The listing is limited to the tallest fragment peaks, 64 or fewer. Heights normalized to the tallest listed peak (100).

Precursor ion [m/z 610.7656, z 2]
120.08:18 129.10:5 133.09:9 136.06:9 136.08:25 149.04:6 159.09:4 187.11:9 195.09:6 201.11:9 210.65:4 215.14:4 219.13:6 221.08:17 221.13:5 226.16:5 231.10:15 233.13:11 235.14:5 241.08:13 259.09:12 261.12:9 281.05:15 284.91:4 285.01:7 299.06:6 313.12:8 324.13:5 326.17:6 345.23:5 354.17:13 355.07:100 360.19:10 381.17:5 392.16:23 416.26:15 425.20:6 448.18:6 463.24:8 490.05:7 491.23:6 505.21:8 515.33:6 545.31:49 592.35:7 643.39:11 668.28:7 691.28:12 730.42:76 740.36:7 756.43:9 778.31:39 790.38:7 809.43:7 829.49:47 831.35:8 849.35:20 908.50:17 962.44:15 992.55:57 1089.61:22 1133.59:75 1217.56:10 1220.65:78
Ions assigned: 778.31 is y6 | 136.08 is Imm-Y | 849.35 is y7 | 962.44 is y8 | 231.10 is a2 | 354.17 is b3-H2O | 241.08 is b2-H2O | 691.28 is y5 | 259.09 is b2 | 505.21 is y4 | 831.35 is y7-H2O | 448.18 is y3 | 425.20 is b4-H2O | 159.09 is Imm-W
Call: EELASWGHEY
ID confidence: confident, 99%
PTMs: none; Theoretical neutral mass: 1219.5146 Da; Matched intensity: 19%; Taxon: Homo sapiens; Order not fixed by the main ion series: H8-Y10
Probably mixed in: MPYVSQVAIGR, charge 2, m/z 610.83; its peaks: 345.23 is y3 | 392.16 is b3 | 416.26 is y4 | 491.23 is b4 | 515.33 is y5 | 643.39 is y6 | 730.42 is y7 | 829.49 is y8 | 992.55 is y9 | 1089.61 is y10

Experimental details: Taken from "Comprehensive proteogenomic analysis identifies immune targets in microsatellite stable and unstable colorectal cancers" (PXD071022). The sample was obtained from Homo sapiens. Sample details: material: primary tumor tissue (colon); clinical group: colorectal adenocarcinoma; extract: HLA class I peptides (W6/32 immunoprecipitation). Was there a digestion step? No, the peptides were measured without protease treatment. For these measurements the instrument was Orbitrap Ascend.